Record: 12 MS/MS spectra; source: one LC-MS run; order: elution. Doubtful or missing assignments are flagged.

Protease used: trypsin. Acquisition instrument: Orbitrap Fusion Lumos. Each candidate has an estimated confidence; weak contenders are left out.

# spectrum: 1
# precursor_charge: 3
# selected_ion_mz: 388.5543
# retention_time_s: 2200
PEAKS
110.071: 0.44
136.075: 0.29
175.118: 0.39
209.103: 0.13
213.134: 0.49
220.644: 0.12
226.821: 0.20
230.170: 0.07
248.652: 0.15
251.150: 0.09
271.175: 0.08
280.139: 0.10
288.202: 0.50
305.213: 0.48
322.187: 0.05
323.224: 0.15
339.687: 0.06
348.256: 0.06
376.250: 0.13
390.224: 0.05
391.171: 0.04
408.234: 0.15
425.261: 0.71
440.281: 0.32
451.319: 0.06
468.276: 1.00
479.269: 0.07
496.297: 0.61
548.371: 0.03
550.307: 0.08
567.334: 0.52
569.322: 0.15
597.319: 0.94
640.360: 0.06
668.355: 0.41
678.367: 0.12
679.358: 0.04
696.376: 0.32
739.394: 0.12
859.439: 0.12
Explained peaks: 175.118 (y_1 +R); 288.202 (y_2 +L); 425.261 (y_3 +H); 213.134 (y_3++); 496.297 (y_4 +A); 248.652 (y_4++); 567.334 (y_5 +A); 696.376 (y_6 +E); 468.276 (b_1 +[TMTpro]-Y); 597.319 (b_2 +E); 668.355 (b_3 +A); 739.394 (b_4 +A); 271.175 (y_2-NH3); 408.234 (y_3-NH3); 479.269 (y_4-NH3); 550.307 (y_5-NH3); 678.367 (y_6-H2O); 339.687 (y_6-H2O++); 440.281 (a_1); 569.322 (a_2); 640.360 (a_3); 209.103 (int AH); 251.150 (int HL); 280.139 (int AAH); 322.187 (int AHL); 110.071 (imm H); 136.075 (imm Y); 305.213 (cleaved tag)
Putative peptide: [TMTpro]-YEAAHLR (prob. 99%)

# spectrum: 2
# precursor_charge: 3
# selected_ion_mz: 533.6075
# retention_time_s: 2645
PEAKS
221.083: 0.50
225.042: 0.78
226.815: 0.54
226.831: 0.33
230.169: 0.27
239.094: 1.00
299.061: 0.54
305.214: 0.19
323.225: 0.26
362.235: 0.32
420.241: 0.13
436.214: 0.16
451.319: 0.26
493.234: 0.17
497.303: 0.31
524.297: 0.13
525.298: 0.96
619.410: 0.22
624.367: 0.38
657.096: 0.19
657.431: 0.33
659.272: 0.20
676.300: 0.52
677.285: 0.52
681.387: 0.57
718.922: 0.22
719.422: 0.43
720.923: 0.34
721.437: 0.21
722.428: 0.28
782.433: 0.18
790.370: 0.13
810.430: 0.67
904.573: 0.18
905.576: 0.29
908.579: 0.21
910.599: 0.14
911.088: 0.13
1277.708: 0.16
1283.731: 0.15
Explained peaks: 436.214 (y_4); 493.234 (y_5 +G); 676.300 (y_7 +NS[Dehydrated]); 362.235 (b_1 +[TMTpro]-G); 525.298 (b_2 +Y); 624.367 (b_3 +V); 681.387 (b_4 +G); 810.430 (b_5 +E); 659.272 (y_7-NH3); 497.303 (a_2); 782.433 (a_5); 305.214 (cleaved tag)
Putative peptide: [TMTpro]-GYVGEINS[Dehydrated]GSSSR (prob. 85%)

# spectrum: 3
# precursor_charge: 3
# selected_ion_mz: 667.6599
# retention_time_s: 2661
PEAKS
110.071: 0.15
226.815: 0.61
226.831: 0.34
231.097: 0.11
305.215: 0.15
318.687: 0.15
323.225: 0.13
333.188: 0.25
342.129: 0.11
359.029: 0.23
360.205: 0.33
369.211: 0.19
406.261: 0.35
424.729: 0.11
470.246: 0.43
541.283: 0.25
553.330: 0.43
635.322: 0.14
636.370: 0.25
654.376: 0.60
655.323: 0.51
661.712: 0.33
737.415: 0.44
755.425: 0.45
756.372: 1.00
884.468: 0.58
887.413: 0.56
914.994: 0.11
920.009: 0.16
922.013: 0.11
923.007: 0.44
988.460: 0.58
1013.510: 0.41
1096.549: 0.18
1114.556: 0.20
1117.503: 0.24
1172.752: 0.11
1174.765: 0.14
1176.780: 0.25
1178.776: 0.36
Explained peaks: 333.188 (y_3 +SAR); 470.246 (y_4 +H); 541.283 (y_5 +A); 655.323 (y_6 +N); 756.372 (y_7 +T); 887.413 (y_8 +M); 988.460 (y_9 +T); 1117.503 (y_10 +E); 406.261 (b_1 +[TMTpro]-T); 553.330 (b_2 +F); 654.376 (b_3 +T); 755.425 (b_4 +T); 884.468 (b_5 +Q[Deamidated]); 1013.510 (b_6 +E); 1114.556 (b_7 +T); 636.370 (b_3-H2O); 737.415 (b_4-H2O); 1096.549 (b_7-H2O); 231.097 (int TQ[Deamidated]); 110.071 (imm H); 305.215 (cleaved tag)
Putative peptide: [TMTpro]-TFTTQ[Deamidated]ETMTNAHSAR (prob. 99%)

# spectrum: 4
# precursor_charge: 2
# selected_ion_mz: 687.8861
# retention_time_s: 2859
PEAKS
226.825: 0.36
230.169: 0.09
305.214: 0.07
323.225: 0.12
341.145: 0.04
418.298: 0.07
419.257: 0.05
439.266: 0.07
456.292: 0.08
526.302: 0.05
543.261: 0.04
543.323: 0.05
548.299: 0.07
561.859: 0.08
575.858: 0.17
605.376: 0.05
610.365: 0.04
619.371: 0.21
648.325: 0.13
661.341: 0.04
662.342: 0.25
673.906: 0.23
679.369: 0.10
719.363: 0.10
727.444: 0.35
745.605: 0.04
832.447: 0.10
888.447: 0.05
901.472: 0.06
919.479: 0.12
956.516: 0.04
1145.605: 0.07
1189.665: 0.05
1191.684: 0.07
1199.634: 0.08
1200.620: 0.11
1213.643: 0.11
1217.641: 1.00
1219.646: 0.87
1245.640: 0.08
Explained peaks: 456.292 (y_4); 543.323 (y_5 +S); 727.444 (y_7 +AL); 956.516 (y_9 +ND); 419.257 (b_1 +[TMTpro]-N); 648.325 (b_3 +ND); 719.363 (b_4 +A); 832.447 (b_5 +L); 919.479 (b_6 +S); 439.266 (y_4-NH3); 526.302 (y_5-NH3); 901.472 (b_6-H2O); 679.369 (p-NH3++); 305.214 (cleaved tag)
Putative peptide: [TMTpro]-NNDALSPAIR (prob. 99%)

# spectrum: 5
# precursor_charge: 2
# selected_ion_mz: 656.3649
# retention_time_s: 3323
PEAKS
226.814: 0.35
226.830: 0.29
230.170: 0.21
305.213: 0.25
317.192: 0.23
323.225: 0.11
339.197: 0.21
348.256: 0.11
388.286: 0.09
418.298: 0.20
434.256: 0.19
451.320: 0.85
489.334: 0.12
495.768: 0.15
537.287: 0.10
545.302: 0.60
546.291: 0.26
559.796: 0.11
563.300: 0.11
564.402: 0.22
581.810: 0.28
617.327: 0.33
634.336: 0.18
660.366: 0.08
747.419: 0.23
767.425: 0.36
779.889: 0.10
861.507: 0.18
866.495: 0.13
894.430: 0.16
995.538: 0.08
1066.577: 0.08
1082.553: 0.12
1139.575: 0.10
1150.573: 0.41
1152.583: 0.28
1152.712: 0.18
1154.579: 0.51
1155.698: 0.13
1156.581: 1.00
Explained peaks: 317.192 (y_3 +AAR); 545.302 (y_5 +VE); 894.430 (y_8 +AYN[Deamidated]); 418.298 (b_1 +[TMTpro]-I); 489.334 (b_2 +A); 767.425 (b_4 +YN[Deamidated]); 866.495 (b_5 +V); 995.538 (b_6 +E); 1066.577 (b_7 +A); 305.213 (cleaved tag)
Putative peptide: [TMTpro]-IAYN[Deamidated]VEAAR (prob. 99%)

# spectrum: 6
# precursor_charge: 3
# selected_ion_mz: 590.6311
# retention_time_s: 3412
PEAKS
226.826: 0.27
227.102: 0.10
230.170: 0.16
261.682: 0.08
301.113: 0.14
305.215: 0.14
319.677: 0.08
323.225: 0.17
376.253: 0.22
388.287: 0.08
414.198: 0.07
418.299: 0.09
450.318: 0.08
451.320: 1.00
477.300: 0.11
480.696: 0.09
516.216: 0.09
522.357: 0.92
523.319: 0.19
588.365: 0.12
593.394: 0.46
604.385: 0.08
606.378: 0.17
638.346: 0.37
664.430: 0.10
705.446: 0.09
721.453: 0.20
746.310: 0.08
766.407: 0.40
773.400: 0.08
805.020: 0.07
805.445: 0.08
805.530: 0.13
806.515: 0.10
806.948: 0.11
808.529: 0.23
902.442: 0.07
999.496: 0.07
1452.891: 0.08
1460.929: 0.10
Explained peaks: 451.320 (y_1 +K[TMTpro]); 522.357 (y_2 +A); 261.682 (y_2++); 593.394 (y_3 +A); 664.430 (y_4 +A); 721.453 (y_5 +G); 516.216 (b_5); 746.310 (b_7 +TE); 305.215 (cleaved tag)
Putative peptide: NASGWTEMTAGAAAK[TMTpro] (prob. 99%)

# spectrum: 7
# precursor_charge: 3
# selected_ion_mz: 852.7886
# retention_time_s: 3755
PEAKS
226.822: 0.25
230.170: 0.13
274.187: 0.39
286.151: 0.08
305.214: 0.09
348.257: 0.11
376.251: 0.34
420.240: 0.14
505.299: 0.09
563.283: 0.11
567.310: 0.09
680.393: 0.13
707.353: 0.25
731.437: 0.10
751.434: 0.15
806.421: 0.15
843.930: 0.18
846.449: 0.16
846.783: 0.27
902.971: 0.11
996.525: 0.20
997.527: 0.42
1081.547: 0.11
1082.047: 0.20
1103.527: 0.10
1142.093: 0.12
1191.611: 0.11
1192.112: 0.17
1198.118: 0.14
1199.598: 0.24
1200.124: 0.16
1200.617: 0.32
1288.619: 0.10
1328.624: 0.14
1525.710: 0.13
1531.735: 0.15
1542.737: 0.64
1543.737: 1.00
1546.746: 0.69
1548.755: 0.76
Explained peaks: 274.187 (y_2 +VR); 1103.527 (y_9); 902.971 (y_13++); 420.240 (b_1 +[TMTpro]-D); 567.310 (b_2 +F); 680.393 (b_3 +I); 751.434 (b_4 +A); 846.449 (p-H2O+++); 846.783 (p-NH3+++); 305.214 (cleaved tag)
Putative peptide: [TMTpro]-DFIAPGK[TMTpro]DEETQNLDVR at M+1 (prob. 65%)

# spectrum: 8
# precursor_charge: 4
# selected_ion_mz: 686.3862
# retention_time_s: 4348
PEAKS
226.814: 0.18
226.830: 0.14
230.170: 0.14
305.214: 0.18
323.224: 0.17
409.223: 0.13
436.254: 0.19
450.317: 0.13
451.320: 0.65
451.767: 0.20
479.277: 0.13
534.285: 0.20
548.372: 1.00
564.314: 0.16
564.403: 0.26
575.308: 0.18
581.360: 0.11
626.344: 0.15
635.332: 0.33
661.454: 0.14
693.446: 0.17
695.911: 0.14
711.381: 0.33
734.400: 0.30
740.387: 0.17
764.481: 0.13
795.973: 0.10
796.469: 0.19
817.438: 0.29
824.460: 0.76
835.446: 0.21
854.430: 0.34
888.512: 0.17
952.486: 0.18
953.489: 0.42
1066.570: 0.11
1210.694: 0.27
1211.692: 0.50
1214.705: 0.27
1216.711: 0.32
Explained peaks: 581.360 (b_2 +[TMTpro]-YL); 824.460 (b_5 +GGE); 953.489 (b_6 +E); 1066.570 (b_7 +L); 1211.692 (b_17-NH3++); 305.214 (cleaved tag)
Putative peptide: [TMTpro]-YLGGEELTEAEIK[TMTpro]GALRQ[Deamidated]R (prob. 50%)

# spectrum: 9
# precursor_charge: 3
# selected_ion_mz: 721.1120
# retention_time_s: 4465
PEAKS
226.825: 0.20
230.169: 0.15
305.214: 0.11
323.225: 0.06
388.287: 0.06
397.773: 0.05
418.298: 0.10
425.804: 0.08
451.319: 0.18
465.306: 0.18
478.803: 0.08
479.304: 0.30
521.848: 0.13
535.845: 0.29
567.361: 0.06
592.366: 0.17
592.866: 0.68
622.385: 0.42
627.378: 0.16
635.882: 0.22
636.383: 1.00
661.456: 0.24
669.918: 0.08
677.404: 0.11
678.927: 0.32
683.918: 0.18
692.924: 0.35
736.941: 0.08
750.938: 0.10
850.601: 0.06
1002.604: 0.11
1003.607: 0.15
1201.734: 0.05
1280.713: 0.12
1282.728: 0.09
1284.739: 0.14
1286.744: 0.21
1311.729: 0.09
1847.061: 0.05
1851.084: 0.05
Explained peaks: 451.319 (y_1 +K[TMTpro]); 661.456 (y_3 +PL); 1311.729 (y_9); 418.298 (b_1 +[TMTpro]-I); 850.601 (b_2 +K[TMTpro]); 425.804 (b_2++); 567.361 (b_5++ +PGE); 677.404 (b_7++ +YG); 750.938 (b_8++ +F); 305.214 (cleaved tag)
Putative peptide: [TMTpro]-IK[TMTpro]PGEYGFPLK[TMTpro] (prob. 80%)

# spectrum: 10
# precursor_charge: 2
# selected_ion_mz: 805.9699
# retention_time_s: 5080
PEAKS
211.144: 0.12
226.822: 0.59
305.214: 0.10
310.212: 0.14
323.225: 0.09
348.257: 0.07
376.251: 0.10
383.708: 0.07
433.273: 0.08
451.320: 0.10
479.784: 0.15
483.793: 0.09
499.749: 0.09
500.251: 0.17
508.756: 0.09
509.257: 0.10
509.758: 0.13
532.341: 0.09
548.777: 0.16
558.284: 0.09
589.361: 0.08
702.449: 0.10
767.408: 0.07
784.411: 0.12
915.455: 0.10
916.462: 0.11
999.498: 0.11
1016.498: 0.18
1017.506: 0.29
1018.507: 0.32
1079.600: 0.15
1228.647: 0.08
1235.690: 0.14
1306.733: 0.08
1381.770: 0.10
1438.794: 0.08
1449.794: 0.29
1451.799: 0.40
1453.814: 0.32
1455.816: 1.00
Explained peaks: 1079.600 (y_10); 1235.690 (y_12 +GV); 376.251 (b_1 +[TMTpro]-A); 433.273 (b_2 +G); 532.341 (b_3 +V); 589.361 (b_4 +G); 702.449 (b_5 +I); 348.257 (a_1); 305.214 (cleaved tag)
Putative peptide: [TMTpro]-AGVGIAQGFLFAR (prob. 80%)

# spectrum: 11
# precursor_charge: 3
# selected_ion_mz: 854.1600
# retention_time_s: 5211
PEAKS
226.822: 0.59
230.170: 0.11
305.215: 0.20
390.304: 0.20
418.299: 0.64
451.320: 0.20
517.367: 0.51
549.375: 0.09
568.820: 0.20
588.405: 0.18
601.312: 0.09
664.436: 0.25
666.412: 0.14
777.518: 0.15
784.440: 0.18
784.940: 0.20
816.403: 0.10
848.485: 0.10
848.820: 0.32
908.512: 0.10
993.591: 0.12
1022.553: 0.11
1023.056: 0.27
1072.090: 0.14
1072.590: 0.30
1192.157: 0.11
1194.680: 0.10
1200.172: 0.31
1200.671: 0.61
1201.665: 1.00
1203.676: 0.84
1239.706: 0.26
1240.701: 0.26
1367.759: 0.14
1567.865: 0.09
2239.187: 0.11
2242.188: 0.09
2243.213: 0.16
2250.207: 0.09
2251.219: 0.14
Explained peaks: -
Putative peptide: none found

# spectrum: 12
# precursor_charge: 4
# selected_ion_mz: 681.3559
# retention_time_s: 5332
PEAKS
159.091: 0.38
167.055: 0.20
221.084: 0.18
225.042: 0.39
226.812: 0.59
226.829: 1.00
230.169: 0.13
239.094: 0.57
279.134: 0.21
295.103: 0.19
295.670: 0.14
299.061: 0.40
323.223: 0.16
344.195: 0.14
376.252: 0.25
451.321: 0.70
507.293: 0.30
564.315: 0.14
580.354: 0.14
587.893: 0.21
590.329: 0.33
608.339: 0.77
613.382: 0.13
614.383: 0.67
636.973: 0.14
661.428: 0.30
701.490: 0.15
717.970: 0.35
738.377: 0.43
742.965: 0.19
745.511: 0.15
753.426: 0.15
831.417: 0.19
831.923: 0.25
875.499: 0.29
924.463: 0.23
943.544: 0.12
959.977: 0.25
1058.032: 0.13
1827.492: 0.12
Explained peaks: 451.321 (y_1 +K[TMTpro]); 614.383 (y_2 +Y); 943.544 (y_5 +ETV); 738.377 (y_9++); 831.417 (y_10++ +W); 924.463 (y_11++ +W); 959.977 (y_12++ +A); 1058.032 (y_14++ +PV); 376.252 (b_1 +[TMTpro]-A); 507.293 (b_2 +M); 608.339 (b_3 +T); 875.499 (b_6 +PVA); 590.329 (b_3-H2O); 159.091 (imm W); 831.923 (y_10++ M+1)
Putative peptide: [TMTpro]-AMTPVAWWMLHEETVYK[TMTpro] and a sodium ion in place of a proton (+21.982 Da), position not fixed by the fragments (prob. 90%)